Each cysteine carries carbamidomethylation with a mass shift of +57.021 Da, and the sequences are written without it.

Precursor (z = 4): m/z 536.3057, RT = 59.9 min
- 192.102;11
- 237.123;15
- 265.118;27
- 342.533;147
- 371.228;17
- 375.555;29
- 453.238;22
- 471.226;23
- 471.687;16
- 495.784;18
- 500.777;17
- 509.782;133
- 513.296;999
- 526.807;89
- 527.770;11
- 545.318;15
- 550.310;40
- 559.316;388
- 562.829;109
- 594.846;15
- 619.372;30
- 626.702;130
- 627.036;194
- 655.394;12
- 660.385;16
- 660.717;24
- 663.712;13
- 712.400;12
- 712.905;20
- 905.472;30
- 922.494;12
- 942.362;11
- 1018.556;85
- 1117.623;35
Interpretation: YTGVKAVDALVPIGRGQREL
Probability correct: 90%
PTMs: none
Formula: C95H160N28O28
Monoisotopic mass: 2141.1957 Da
Cleavages seen: 6 of 19
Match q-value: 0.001
Measured neutral mass: 2141.194 Da
Identified fragments: 513.296 -> y9(2+), 342.533 -> y9(3+), 562.829 -> y10(2+) +V, 375.555 -> y10(3+), 619.372 -> y11(2+) +L, 712.400 -> y13(2+) +DA, 626.702 -> y18(3+), 660.385 -> y19(3+) +T, 265.118 -> b2 +YT, 905.472 -> b9, 453.238 -> b9(2+), 1018.556 -> b10 +L, 509.782 -> b10(2+), 1117.623 -> b11 +V, 559.316 -> b11(2+), 500.777 -> b10-H2O(2+), 550.310 -> b11-H2O(2+), 237.123 -> a2, 627.036 -> y18(3+) M+1, 660.717 -> y19(3+) M+1, 712.905 -> y13(2+) M+1

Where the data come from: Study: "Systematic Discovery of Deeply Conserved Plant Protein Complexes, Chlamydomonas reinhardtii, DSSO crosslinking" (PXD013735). The biological source of the sample is Chlamydomonas reinhardtii. Sample details: run type: fraction series; strain: UTEX 90; material: whole-cell native extract; treatment: DSSO crosslinking (0.5 mM, 1 hour); extract: size exclusion chromatography fraction of native extract; fraction: SEC fraction 6. The proteins underwent chymotrypsin digestion. Which instrument and fragmentation? Orbitrap Fusion Lumos and CID.